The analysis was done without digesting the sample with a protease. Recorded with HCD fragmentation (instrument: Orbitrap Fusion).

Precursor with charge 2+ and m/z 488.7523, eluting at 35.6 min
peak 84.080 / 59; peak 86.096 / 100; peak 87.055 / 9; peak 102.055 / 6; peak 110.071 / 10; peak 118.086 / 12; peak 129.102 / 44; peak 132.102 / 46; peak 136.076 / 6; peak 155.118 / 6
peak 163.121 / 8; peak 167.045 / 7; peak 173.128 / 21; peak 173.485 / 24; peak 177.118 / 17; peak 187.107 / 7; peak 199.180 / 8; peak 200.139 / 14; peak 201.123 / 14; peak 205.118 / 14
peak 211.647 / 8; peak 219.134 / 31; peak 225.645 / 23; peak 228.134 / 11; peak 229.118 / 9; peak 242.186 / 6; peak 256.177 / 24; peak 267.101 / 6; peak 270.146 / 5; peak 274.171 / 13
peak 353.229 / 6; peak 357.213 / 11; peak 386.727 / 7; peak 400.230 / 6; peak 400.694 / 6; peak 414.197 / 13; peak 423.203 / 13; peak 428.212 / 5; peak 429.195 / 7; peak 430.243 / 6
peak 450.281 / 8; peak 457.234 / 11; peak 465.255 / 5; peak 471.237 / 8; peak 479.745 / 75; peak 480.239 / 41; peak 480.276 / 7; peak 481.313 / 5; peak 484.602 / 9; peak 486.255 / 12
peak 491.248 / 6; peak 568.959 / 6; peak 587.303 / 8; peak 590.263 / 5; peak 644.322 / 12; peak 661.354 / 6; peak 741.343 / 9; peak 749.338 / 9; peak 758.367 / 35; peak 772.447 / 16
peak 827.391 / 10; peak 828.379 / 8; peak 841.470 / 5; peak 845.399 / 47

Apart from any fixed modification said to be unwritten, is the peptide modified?
No, none.

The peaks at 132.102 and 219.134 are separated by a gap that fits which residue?
The gap comes to 87.032. The residue that fits is serine (S), residue mass 87.032.

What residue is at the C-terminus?
L/I = leucine or isoleucine.

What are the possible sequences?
{"KLDETGNSL": 0.99}

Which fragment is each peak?
mz,ion
132.102,y1+
219.134,y2+
491.248,y5+
242.186,b2+
357.213,b3+
486.255,b4+
587.303,b5+
644.322,b6+
758.367,b7+
845.399,b8+
423.203,b8++
201.123,y2-H2O+
741.343,b7-NH3+
827.391,b8-H2O+
828.379,b8-NH3+
414.197,b8-H2O++
479.745,precursor-H2O++
480.239,precursor-NH3++
229.118,internal-LD
84.080,K-NH3 immonium
86.096,L/I immonium
87.055,N immonium
102.055,E immonium

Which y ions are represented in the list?
y1, y2 and y5.

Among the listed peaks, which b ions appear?
b2, b3, b4, b5, b6, b7 and b8.

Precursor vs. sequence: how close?
Since the calculated m/z is 488.7509, the error works out to +2.8 ppm.